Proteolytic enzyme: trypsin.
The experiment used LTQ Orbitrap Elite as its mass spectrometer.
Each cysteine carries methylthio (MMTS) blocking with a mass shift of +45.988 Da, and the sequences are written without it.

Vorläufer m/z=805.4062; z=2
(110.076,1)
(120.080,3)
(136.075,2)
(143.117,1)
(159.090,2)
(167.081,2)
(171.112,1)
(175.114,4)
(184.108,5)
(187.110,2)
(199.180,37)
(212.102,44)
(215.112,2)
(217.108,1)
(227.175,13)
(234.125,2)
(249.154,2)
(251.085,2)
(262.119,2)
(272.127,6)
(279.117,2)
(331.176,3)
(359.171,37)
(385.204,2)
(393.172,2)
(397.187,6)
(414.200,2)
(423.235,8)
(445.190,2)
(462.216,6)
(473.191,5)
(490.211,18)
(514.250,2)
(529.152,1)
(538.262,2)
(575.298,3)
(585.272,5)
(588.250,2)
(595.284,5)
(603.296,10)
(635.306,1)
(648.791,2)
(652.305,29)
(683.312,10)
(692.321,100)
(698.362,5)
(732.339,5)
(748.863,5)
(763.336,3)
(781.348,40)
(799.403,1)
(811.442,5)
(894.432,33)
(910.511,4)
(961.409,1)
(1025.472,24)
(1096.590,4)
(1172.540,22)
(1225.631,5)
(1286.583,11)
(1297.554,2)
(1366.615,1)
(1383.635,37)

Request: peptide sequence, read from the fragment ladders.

The precursor is at m/z 805.4062, its charge is 2+, and its neutral mass is 1608.798 Da.

y-ion ladder, read starting at the C-terminus, from H2O plus a proton (19.018):
y 423.235: +404.217 = residues left unassigned
y 538.262: +115.027 = D
y 595.284: +57.022 = G
y 652.305: +57.021 = G
y 781.348: +129.043 = perhaps E
y 894.432: +113.084 = L/I
y 1025.472: +131.040 = M
y 1172.540: +147.068 = F
y 1286.583: +114.043 = N
y 1383.635: +97.052 = P
From the end of the y ladder to the whole peptide (MH+): 226.17 = perhaps L/I + L/I

That gives {226.17}PNFML{129.043}GGD{404.217}; these steps do not settle the rest. I and L are not distinguished.

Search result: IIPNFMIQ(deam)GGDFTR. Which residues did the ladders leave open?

II weighs 226.168, for the gap of 226.17.
Q(deam) weighs 129.043, for the gap of 129.043.
FTR weighs 404.217, for the gap of 404.217.
Whole peptide: calculated 1608.797 Da, measured 1608.798.

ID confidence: confident, 99%
Peak identities: 423.235 = y3; 538.262 = y4; 595.284 = y5; 652.305 = y6; 781.348 = y7; 894.432 = y8; 1025.472 = y9; 1172.540 = y10; 1286.583 = y11; 1383.635 = y12; 692.321 = y12 2+; 748.863 = y13 2+; 227.175 = b2; 763.336 = y7-H2O; 1366.615 = y12-NH3; 683.312 = y12-H2O 2+; 199.180 = a2; 184.108 = internal PN-CO; 212.102 = internal PN; 234.125 = internal NF-CO; 262.119 = internal NF; 279.117 = internal FM; 359.171 = internal PNF; 490.211 = internal PNFM; 603.296 = internal PNFMI; 732.339 = internal PNFMIQ(deam); 120.080 = immonium F